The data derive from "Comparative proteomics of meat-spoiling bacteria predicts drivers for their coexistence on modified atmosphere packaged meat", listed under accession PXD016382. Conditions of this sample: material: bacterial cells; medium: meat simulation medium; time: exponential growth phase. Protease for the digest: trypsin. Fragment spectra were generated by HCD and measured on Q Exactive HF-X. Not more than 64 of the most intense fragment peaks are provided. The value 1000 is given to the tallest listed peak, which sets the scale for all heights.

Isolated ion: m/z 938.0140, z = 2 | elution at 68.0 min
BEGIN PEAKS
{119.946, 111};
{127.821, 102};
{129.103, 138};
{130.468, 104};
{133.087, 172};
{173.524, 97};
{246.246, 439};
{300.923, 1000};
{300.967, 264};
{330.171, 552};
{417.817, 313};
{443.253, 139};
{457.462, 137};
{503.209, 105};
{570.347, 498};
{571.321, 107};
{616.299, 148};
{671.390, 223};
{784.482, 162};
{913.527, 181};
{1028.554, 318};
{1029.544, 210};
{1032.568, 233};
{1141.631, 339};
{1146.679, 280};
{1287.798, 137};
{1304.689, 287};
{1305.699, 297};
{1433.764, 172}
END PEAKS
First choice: TDIIQYLDELTPLANR
Conf.: 90%
Modifications: none
Theoretical neutral mass: 1873.9785 Da
Mass error: +18.6 ppm
Share of listed intensity explained: 43%
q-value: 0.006
Species: Leuconostoc gasicomitatum
Neutral mass: 1874.013 Da
Ion assignments:
BEGIN PEAKS
{119.946, 111} "?";
{127.821, 102} "?";
{129.103, 138} "?";
{130.468, 104} "?";
{133.087, 172} "?";
{173.524, 97} "?";
{246.246, 439} "?";
{300.923, 1000} "?";
{300.967, 264} "?";
{330.171, 552} "b3";
{417.817, 313} "?";
{443.253, 139} "b4";
{457.462, 137} "?";
{503.209, 105} "?";
{570.347, 498} "y5";
{571.321, 107} "y10 2+";
{616.299, 148} "?";
{671.390, 223} "y6";
{784.482, 162} "y7";
{913.527, 181} "y8";
{1028.554, 318} "y9";
{1029.544, 210} "?";
{1032.568, 233} "?";
{1141.631, 339} "y10";
{1146.679, 280} "?";
{1287.798, 137} "?";
{1304.689, 287} "y11";
{1305.699, 297} "b11";
{1433.764, 172} "?"
END PEAKS